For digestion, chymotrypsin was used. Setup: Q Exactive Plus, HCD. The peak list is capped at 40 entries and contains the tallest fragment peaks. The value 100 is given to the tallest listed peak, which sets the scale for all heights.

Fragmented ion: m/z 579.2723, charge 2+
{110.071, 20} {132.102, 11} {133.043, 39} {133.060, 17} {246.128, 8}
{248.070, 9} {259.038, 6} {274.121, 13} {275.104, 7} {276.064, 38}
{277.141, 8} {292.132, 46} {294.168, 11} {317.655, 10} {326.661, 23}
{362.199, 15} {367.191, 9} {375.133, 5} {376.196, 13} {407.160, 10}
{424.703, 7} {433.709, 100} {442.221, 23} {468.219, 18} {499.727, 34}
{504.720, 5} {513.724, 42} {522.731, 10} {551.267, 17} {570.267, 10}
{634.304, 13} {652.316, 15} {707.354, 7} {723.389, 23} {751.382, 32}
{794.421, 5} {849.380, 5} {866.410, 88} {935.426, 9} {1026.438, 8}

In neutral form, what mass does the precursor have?
1156.530 Da. Working: subtract the proton mass 1.00728 from the m/z, then multiply by 2.

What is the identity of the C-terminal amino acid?
Leucine or isoleucine, L/I.

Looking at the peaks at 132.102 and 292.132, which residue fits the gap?
The two peaks differ by 160.030; this matches cysteine (C) with carbamidomethylation, residue mass 160.031.

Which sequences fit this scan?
{"HRQETVDC[Carbamidomethyl]L": 0.99}

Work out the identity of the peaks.
110.071: immonium H, 132.102: y1, 133.043: immonium C(cam), 248.070: int DC[Carbamidomethyl]-CO, 274.121: y2-H2O, 276.064: int DC[Carbamidomethyl], 277.141: b2-NH3, 292.132: y2, 294.168: b2, 317.655: b5-H2O^2+, 326.661: b5^2+, 367.191: b6-H2O^2+, 375.133: int VDC[Carbamidomethyl], 376.196: b6^2+, 407.160: y3, 424.703: b7-H2O^2+, 433.709: b7^2+, 504.720: b8-H2O^2+, 513.724: b8^2+, 551.267: b4, 570.267: precursor-H2O^2+, 634.304: b5-H2O, 652.316: b5, 723.389: a6, 751.382: b6, 849.380: b7-NH3, 866.410: b7, 1026.438: b8

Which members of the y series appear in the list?
y1, y2 and y3.